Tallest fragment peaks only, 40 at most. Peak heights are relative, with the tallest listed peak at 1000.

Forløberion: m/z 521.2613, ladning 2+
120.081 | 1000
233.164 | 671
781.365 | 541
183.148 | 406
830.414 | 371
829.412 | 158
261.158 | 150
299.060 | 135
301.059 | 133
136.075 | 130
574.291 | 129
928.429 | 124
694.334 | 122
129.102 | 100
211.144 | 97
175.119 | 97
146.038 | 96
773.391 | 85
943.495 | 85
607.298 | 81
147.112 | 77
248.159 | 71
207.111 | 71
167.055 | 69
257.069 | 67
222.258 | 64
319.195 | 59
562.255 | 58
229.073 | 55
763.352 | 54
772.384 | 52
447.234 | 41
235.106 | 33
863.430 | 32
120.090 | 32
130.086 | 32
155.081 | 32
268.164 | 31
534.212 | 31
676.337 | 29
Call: LFSSSSNATK
Probability: 0.99
PTMs: none | Calculated mass: 1040.5138 Da | Neutral mass: 1040.508 Da | Residues the ladder does not order: S5-N7
Peak annotations:
120.081 | 1000 "imm. F"
233.164 | 671 "a2"
781.365 | 541 "y8"
183.148 | 406 "unassigned"
830.414 | 371 "unassigned"
829.412 | 158 "unassigned"
261.158 | 150 "b2"
299.060 | 135 "unassigned"
301.059 | 133 "unassigned"
136.075 | 130 "unassigned"
574.291 | 129 "unassigned"
928.429 | 124 "y9"
694.334 | 122 "y7"
129.102 | 100 "y1-H2O"
211.144 | 97 "unassigned"
175.119 | 97 "unassigned"
146.038 | 96 "unassigned"
773.391 | 85 "unassigned"
943.495 | 85 "unassigned"
607.298 | 81 "y6"
147.112 | 77 "y1"
248.159 | 71 "y2"
207.111 | 71 "int. FS-CO"
167.055 | 69 "unassigned"
257.069 | 67 "unassigned"
222.258 | 64 "unassigned"
319.195 | 59 "y3"
562.255 | 58 "unassigned"
229.073 | 55 "unassigned"
763.352 | 54 "y8-H2O"
772.384 | 52 "unassigned"
447.234 | 41 "unassigned"
235.106 | 33 "int. FS"
863.430 | 32 "unassigned"
120.090 | 32 "unassigned"
130.086 | 32 "y1-NH3"
155.081 | 32 "unassigned"
268.164 | 31 "unassigned"
534.212 | 31 "unassigned"
676.337 | 29 "unassigned"

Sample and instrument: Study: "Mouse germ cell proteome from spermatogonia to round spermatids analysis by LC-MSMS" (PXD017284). Derived from Mus musculus. Recorded for this sample: material: male germ cells; fraction: fraction 4. enzyme=trypsin. MS instrument: Q Exactive HF | fragmentation: HCD.